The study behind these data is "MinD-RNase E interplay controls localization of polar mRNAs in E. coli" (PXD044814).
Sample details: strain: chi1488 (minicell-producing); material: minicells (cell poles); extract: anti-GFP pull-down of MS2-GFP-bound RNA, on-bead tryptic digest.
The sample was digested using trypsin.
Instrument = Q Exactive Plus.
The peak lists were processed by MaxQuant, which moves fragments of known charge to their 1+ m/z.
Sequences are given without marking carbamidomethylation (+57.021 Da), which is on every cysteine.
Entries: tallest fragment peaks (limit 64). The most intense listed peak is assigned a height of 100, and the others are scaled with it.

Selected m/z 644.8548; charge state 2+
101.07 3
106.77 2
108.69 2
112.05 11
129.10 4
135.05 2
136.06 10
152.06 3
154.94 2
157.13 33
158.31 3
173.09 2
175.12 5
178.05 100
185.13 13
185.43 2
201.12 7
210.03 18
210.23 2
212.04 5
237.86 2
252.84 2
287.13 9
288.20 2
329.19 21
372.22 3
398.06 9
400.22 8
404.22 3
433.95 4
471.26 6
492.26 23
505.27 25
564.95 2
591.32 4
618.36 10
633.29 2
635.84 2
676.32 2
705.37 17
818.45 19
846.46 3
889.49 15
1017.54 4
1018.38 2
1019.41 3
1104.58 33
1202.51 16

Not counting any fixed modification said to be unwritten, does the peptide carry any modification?
Modifications to report: none.

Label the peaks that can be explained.
y1 (175.12), y3 (329.19), y4 (492.26), y5 (591.32), y6 (705.37), y7 (818.45), y8 (889.49), y10 (1017.54), y11 (1104.58), b2 (185.13), b5 (400.22), b6 (471.26), a2 (157.13), a5 (372.22), prec-H2O(2+) (635.84), internal LS (201.12), internal SGAA (287.13)

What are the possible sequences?
ALSGAALNVYPGR
Confidence: 0.99

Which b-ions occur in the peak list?
b2, b5 and b6.